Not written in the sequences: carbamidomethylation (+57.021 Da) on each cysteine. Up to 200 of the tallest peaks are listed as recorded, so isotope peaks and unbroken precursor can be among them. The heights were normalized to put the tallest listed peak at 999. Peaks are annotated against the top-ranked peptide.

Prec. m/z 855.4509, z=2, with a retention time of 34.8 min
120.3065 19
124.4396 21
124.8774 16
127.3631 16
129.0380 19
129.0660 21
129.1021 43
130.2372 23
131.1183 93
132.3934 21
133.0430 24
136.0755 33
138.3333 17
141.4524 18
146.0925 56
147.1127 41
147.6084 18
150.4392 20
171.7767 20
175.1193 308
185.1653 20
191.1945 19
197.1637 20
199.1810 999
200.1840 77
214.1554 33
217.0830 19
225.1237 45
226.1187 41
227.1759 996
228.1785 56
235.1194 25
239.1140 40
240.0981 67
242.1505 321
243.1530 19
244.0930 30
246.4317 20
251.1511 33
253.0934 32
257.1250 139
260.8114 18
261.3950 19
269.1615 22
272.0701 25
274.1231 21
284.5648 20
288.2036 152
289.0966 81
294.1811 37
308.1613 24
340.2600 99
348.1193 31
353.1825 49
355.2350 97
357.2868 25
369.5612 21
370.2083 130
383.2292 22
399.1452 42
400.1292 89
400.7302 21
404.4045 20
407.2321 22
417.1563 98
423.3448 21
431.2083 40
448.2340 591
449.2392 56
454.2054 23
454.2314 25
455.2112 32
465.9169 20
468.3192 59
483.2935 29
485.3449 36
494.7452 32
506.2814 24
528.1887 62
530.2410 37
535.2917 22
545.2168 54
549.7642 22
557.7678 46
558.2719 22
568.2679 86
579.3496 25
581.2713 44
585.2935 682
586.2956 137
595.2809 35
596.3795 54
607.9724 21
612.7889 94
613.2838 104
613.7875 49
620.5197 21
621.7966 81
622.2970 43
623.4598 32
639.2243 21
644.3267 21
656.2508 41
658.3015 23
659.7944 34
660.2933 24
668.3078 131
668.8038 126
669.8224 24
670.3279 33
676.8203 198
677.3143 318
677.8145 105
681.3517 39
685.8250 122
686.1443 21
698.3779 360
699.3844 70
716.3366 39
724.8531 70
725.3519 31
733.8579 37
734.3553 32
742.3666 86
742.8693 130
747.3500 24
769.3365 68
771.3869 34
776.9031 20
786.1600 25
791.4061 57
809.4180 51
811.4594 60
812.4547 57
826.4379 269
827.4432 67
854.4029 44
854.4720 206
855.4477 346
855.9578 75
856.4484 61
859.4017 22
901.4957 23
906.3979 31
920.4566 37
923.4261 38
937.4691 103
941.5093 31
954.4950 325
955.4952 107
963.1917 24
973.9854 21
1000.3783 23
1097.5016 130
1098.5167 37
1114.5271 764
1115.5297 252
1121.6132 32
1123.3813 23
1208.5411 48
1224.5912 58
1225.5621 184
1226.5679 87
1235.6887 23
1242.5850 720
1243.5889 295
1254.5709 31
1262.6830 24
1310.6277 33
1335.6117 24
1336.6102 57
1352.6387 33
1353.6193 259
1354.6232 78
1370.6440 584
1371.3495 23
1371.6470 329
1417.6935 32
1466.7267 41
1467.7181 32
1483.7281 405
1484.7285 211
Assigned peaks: 133.0430 imm. C(cam), 175.1193 y1+, 199.1810 a2+, 200.1840 a2+ 13C, 214.1554 internal IQ-CO, 227.1759 b2+, 228.1785 b2+ 13C, 242.1505 internal IQ, 243.1530 internal IQ 13C, 251.1511 internal LH, 257.1250 internal QQ, 274.1231 internal CL, 288.2036 y2+, 289.0966 internal QC, 340.2600 b3+, 355.2350 internal IIQ, 370.2083 internal IQQ, 417.1563 internal QQC, 431.2083 y3-NH3+, 448.2340 y3+, 449.2392 y3+ 13C, 468.3192 b4+, 483.2935 internal IIQQ, 530.2410 internal IQQC, 545.2168 internal QQCQ, 557.7678 y8++, 558.2719 y8++ 13C, 568.2679 y4-NH3+, 579.3496 b5-NH3+, 585.2935 y4+, 586.2956 y4+ 13C, 596.3795 b5+, 613.2838 y9-NH3++, 613.7875 y9-NH3++ 13C, 621.7966 y9++, 622.2970 y9++ 13C, 677.3143 y10-NH3++, 677.8145 y10-NH3++ 13C, 681.3517 y5-NH3+, 685.8250 y10++, 698.3779 y5+, 699.3844 y5+ 13C, 733.8579 y11-NH3++, 734.3553 y11-NH3++ 13C, 742.3666 y11++, 742.8693 y11++ 13C, 809.4180 y6-NH3+, 826.4379 y6+, 827.4432 y6+ 13C, 855.4477 precursor++, 937.4691 y7-NH3+, 954.4950 y7+, 955.4952 y7+ 13C, 1097.5016 y8-NH3+, 1114.5271 y8+, 1115.5297 y8+ 13C, 1225.5621 y9-NH3+, 1226.5679 y9-NH3+ 13C, 1242.5850 y9+, 1243.5889 y9+ 13C, 1353.6193 y10-NH3+, 1354.6232 y10-NH3+ 13C, 1370.6440 y10+, 1371.6470 y10+ 13C, 1483.7281 y11+, 1484.7285 y11+ 13C
Leading candidate: LIIQQCQQLHCLR (prob. 0.99)
Mods: only the fixed ones
Formula: C72H124N24O20S2
Calculated mass: 1708.8865 Da
Source protein: Baculoviral IAP repeat-containing protein 1 (NAIP, Q13075)
Location: 1254-1266
Protein's organism: Homo sapiens

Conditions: The sample was sourced from Homo sapiens. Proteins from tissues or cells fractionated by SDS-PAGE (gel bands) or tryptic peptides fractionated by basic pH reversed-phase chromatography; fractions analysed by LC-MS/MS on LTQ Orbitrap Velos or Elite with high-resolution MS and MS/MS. Experimental condition: clinical group: histologically normal; time: adult; material: monocytes; extract: basic reversed-phase peptide fractionation; method: basic reversed-phase fractionation, LTQ Orbitrap Elite; fraction: 16. Proteins were subjected to digestion with trypsin. Fragmentation | HCD.